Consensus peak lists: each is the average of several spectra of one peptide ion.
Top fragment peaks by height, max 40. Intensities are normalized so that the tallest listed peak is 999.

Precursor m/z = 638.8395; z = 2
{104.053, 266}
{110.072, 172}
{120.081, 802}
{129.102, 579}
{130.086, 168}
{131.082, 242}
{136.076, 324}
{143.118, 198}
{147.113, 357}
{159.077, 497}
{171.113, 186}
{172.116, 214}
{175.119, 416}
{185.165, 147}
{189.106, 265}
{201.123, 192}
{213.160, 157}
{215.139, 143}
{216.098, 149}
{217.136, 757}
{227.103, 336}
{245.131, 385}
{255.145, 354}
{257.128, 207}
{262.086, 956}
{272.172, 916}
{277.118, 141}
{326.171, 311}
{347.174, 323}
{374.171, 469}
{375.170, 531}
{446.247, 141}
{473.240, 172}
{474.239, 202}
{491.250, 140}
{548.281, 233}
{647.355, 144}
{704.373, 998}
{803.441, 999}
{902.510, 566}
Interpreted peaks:
120.081: imm(F)
131.082: a2
159.077: b2
175.119: y1
185.165: int. IV-CO
213.160: int. IV
227.103: int. EP
255.145: y2-NH3
262.086: b3
272.172: y2
277.118: int. FE
347.174: a4
374.171: int. FEP
375.170: b4
446.247: a5
473.240: int. VFEP
474.239: b5
548.281: y4
647.355: y5
704.373: y6
803.441: y7
902.510: y8
ID: SACIVVGVFEPR 99%
Formula: C57H93N15O16S; Matched intensity: 66%; Bonds covered: 9 of 11; Organism: Escherichia coli

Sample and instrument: Sampled organism(s): Escherichia coli. Frag. method: HCD.